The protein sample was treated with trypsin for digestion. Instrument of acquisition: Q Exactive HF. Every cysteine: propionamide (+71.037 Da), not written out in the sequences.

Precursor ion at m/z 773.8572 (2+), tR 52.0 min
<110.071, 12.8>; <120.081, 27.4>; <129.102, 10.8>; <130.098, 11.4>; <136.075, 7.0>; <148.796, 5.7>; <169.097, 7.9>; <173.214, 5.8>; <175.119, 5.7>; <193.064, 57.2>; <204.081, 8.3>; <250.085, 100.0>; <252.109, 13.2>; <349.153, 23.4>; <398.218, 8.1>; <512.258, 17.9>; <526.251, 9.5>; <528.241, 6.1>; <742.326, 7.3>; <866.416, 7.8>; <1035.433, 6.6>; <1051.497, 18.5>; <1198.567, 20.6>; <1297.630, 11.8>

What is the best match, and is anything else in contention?
FLHNPAADQGFVGC, secure, 99%

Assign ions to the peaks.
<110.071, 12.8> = imm(H); <120.081, 27.4> = imm(F); <129.102, 10.8> = none; <130.098, 11.4> = none; <136.075, 7.0> = none; <148.796, 5.7> = none; <169.097, 7.9> = int. PA; <173.214, 5.8> = none; <175.119, 5.7> = none; <193.064, 57.2> = y1; <204.081, 8.3> = none; <250.085, 100.0> = y2; <252.109, 13.2> = int. HN; <349.153, 23.4> = y3; <398.218, 8.1> = b3; <512.258, 17.9> = b4; <526.251, 9.5> = b10^2; <528.241, 6.1> = none; <742.326, 7.3> = none; <866.416, 7.8> = b8; <1035.433, 6.6> = none; <1051.497, 18.5> = b10; <1198.567, 20.6> = b11; <1297.630, 11.8> = b12

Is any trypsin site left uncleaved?
None present.